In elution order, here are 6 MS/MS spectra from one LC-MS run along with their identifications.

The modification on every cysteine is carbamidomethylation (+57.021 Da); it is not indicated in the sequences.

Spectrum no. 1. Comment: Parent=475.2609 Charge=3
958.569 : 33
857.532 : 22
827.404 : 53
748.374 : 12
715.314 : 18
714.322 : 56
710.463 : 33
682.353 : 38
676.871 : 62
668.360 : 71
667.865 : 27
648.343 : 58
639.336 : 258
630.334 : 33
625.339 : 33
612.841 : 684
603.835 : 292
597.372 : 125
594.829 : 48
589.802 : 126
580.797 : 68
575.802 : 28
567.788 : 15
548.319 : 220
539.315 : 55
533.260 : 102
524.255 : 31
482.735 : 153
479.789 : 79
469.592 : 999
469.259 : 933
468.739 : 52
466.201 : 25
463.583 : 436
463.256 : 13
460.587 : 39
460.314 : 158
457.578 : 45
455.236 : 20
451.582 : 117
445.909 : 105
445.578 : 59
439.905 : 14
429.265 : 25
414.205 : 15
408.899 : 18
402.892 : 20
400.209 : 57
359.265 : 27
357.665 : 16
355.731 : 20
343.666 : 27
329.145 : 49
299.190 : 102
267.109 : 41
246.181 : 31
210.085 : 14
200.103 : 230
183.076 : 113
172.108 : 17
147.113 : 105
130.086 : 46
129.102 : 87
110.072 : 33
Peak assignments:
ion	m/z
y1	147.113
y2	246.181
y3	359.265
y4	460.314
y5	597.372
y5++	299.190
y6	710.463
y6++	355.731
y7	857.532
y7++	429.265
y8	958.569
y8++	479.789
y9++	548.319
y10++	612.841
y10+++	408.899
y11++	676.871
y11+++	451.582
b2	200.103
b3	329.145
b4	466.201
b6	714.322
b6++	357.665
b7	827.404
b7++	414.205
b8++	482.735
b9++	533.260
b10++	589.802
b11++	639.336
y1-H2O	129.102
y1-NH3	130.086
y9-H2O++	539.315
y10-H2O++	603.835
y11-H2O++	667.865
y11-NH3++	668.360
b2-NH3	183.076
b9-H2O++	524.255
b10-H2O++	580.797
b11-H2O++	630.334
a2	172.108
precursor-H2O+++	469.259
precursor-NH3+++	469.592
internal-EH	267.109
H immonium	110.072
Likeliest peptide: AQEHTFIHTIVK - 99%
Mods: none
Monoisotopic mass: 1422.7619 Da
Error: -0.8 ppm
Residues the ladder does not order: none

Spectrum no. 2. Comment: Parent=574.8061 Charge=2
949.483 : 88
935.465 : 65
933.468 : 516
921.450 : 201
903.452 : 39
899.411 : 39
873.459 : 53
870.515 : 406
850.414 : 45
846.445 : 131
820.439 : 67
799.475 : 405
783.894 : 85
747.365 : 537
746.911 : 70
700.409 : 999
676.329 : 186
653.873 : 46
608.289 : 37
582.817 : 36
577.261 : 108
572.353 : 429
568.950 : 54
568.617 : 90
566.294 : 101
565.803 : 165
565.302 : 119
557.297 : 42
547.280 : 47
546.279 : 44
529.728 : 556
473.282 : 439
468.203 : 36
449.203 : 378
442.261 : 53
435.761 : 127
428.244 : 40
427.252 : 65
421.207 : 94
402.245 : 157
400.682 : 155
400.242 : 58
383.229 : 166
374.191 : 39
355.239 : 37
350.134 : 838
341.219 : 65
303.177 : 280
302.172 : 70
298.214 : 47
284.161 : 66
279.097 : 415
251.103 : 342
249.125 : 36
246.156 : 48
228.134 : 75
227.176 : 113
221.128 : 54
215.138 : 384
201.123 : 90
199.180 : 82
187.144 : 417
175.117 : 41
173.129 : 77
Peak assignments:
ion	m/z
y1	175.117
y2	246.156
y3	303.177
y4	402.245
y5	473.282
y6	572.353
y7	700.409
y8	799.475
y8++	400.242
y9	870.515
y9++	435.761
b2	279.097
b3	350.134
b4	449.203
b5	577.261
b6	676.329
b7	747.365
b9	903.452
y9-NH3++	427.252
a2	251.103
a4	421.207
precursor-H2O++	565.803
precursor-NH3++	566.294
internal-VQ	228.134
Likeliest peptide: DYAVQVAVGAR - 99%
Mods: none
Monoisotopic mass: 1147.5986 Da
Error: -0.8 ppm
Residues the ladder does not order: D1-Y2

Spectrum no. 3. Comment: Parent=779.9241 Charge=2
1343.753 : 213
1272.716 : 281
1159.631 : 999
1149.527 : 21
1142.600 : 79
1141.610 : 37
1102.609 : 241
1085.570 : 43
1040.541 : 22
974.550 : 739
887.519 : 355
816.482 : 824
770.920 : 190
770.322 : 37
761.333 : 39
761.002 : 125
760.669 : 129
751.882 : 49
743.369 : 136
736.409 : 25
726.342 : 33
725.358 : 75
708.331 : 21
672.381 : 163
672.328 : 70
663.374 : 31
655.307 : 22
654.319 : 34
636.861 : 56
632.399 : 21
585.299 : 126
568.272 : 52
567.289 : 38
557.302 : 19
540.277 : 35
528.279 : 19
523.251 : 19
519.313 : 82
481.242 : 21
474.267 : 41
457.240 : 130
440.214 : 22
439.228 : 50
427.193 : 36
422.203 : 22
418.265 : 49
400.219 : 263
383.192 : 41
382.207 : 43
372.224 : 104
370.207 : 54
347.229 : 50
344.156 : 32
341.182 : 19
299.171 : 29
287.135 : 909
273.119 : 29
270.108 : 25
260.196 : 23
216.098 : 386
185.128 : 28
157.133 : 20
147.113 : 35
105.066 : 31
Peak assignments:
ion	m/z
y1	147.113
y2	260.196
y3	347.229
y4	418.265
y5	519.313
y6	632.399
y8	816.482
y9	887.519
y10	974.550
y11	1102.609
y12	1159.631
y13	1272.716
y13++	636.861
y14	1343.753
y14++	672.381
y15++	736.409
b2	216.098
b3	287.135
b4	400.219
b5	457.240
b6	585.299
b7	672.328
b8	743.369
b11	1040.541
y12-H2O	1141.610
y12-NH3	1142.600
y14-H2O++	663.374
b3-NH3	270.108
b4-H2O	382.207
b4-NH3	383.192
b5-H2O	439.228
b5-NH3	440.214
b6-H2O	567.289
b6-NH3	568.272
b7-H2O	654.319
b7-NH3	655.307
b8-H2O	725.358
b8-NH3	726.342
a4	372.224
a6	557.302
precursor-H2O++	770.920
internal-AL-CO	157.133
internal-AL	185.128
internal-GQS	273.119
internal-LGQ	299.171
internal-GQSA	344.156
internal-QALG	370.207
Likeliest peptide: SQALGQSAPSLTASLK - 99%
Mods: none
Monoisotopic mass: 1557.8362 Da
Error: -1.7 ppm
Residues the ladder does not order: P9-S10

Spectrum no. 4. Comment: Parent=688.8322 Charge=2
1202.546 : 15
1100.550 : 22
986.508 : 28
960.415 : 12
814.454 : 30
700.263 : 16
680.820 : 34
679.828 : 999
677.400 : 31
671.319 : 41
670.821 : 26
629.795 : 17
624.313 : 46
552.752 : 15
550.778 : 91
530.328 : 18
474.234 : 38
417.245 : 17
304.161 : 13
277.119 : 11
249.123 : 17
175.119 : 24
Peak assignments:
ion	m/z
y1	175.119
y2	304.161
y3	417.245
y4	530.328
y5	677.400
y6	814.454
y8	986.508
y9	1100.550
y9++	550.778
y10++	624.313
b2	277.119
b6	700.263
b8	960.415
b10	1202.546
a2	249.123
precursor-H2O++	679.828
Likeliest peptide: EFNGDHFLLER - 99%
Mods: none
Monoisotopic mass: 1375.6521 Da
Error: -1.6 ppm
Residues the ladder does not order: G4-D5

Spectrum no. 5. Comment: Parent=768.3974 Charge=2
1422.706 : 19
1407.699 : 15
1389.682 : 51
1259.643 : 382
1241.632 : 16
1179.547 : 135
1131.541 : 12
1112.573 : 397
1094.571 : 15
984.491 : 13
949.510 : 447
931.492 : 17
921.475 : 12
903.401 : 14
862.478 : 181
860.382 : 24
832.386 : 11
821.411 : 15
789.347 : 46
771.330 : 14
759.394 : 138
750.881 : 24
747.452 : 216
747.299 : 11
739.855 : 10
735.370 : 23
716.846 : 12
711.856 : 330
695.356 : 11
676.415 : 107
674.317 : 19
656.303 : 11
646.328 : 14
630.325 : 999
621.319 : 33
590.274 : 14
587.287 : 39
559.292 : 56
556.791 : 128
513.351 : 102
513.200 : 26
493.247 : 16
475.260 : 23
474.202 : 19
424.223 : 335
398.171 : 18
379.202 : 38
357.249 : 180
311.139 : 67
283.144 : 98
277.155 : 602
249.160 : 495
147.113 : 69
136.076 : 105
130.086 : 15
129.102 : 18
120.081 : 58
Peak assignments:
ion	m/z
y1	147.113
y3	357.249
y4	513.351
y5	676.415
y6	747.452
y7	862.478
y8	949.510
y8++	475.260
y9	1112.573
y9++	556.791
y10	1259.643
y10++	630.325
y11	1422.706
y11++	711.856
b2	277.155
b3	424.223
b4	587.287
b5	674.317
b6	789.347
b7	860.382
b9	1179.547
b9++	590.274
b11	1389.682
y1-H2O	129.102
y1-NH3	130.086
y8-H2O	931.492
y9-H2O	1094.571
y10-H2O	1241.632
y10-H2O++	621.319
b5-H2O	656.303
b6-H2O	771.330
a2	249.160
a4	559.292
a5	646.328
a7	832.386
precursor-H2O++	759.394
internal-YF-CO	283.144
internal-YF	311.139
internal-FYS	398.171
internal-YFY	474.202
internal-FYSD	513.200
F immonium	120.081
Y immonium	136.076
Likeliest peptide: LYFYSDAYRPLK - 99%
Mods: none
Monoisotopic mass: 1534.7820 Da
Error: -1.2 ppm
Residues the ladder does not order: P10-L11

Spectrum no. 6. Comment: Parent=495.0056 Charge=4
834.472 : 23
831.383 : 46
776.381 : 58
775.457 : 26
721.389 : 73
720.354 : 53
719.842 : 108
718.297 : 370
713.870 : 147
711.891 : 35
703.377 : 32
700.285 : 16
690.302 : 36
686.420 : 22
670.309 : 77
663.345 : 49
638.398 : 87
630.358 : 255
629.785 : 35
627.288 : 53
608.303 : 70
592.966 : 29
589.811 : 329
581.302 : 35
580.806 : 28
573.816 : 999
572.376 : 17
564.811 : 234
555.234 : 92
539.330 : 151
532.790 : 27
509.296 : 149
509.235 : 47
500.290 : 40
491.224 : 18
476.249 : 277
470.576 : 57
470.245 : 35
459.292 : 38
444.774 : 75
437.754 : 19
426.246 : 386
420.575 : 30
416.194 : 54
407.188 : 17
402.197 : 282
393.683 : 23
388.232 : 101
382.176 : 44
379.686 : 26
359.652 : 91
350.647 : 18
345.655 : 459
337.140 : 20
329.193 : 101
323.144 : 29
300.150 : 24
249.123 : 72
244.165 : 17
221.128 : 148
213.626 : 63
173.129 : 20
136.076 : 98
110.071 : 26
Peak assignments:
ion	m/z
y3	329.193
y4	426.246
y4++	213.626
y5	539.330
y6	638.398
y7	775.457
y7++	388.232
y8++	444.774
y9++	509.296
y10++	573.816
y11++	630.358
y11+++	420.575
y12++	711.891
y15+++	592.966
b5	555.234
b6	718.297
b6++	359.652
b7	831.383
b7++	416.194
b11++	670.309
b12++	719.842
b13++	776.381
y9-H2O++	500.290
y10-H2O++	564.811
y12-NH3++	703.377
b6-H2O	700.285
b6-H2O++	350.647
b7-H2O++	407.188
a2	173.129
a6	690.302
internal-EELH	509.235
H immonium	110.071
Y immonium	136.076
Likeliest peptide: SLHGCYLEELHVLPPGR - 99%
Mods: only the fixed ones
Monoisotopic mass: 1975.9938 Da
Error: -0.3 ppm
Residues the ladder does not order: S1-L2, H3-C5, P15-R17

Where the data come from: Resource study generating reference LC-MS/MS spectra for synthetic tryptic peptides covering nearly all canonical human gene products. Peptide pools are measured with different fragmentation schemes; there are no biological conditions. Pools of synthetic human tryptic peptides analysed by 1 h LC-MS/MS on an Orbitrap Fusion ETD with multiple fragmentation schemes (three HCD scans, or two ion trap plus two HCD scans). Experimental condition: run type: standard. Acquired with HCD fragmentation. The sample consists of synthetic peptides.